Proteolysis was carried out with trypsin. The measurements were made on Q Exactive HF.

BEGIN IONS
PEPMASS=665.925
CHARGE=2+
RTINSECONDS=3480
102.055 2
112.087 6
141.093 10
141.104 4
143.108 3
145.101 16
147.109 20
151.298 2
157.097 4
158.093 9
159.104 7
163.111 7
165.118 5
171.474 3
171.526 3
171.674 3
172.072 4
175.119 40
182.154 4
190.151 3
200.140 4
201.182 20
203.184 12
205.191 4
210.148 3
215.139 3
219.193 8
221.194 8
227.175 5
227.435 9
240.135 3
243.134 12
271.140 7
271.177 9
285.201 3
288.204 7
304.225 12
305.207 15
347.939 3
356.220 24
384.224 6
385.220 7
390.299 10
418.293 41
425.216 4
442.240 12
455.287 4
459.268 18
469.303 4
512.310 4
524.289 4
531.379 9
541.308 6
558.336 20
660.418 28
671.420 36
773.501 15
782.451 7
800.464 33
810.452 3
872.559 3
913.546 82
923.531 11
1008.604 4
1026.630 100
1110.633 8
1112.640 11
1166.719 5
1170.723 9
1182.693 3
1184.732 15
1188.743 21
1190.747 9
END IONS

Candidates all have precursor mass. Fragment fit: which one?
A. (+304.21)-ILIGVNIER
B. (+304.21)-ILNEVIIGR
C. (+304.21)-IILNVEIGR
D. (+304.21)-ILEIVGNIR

D ((+304.21)-ILEIVGNIR). Count of matched b and y ions: 5 for A, 5 for B, 5 for C and 11 for D.

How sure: 90%
Annotated peaks: 913.55 -> y(8); 418.29 -> b(1); 175.12 -> y(1); 671.42 -> y(6); 800.46 -> y(7); 660.42 -> b(3); 356.22 -> LEI internal; 558.34 -> y(5); 459.27 -> y(4); 773.50 -> b(4); 442.24 -> y(4)-NH3; 243.13 -> LE internal; 390.30 -> a(1); 531.38 -> b(2); 158.09 -> y(1)-NH3; 271.18 -> y(2)-NH3; 271.14 -> VGN internal; 385.22 -> y(3)-NH3; 288.20 -> y(2); 782.45 -> y(7)-H2O; 384.22 -> IVGN internal; 541.31 -> y(5)-NH3; 112.09 -> imm. R-NH3; 455.29 -> LEIV internal; 172.07 -> GN internal; 157.10 -> VG internal; 215.14 -> LE-CO internal; 102.06 -> imm. E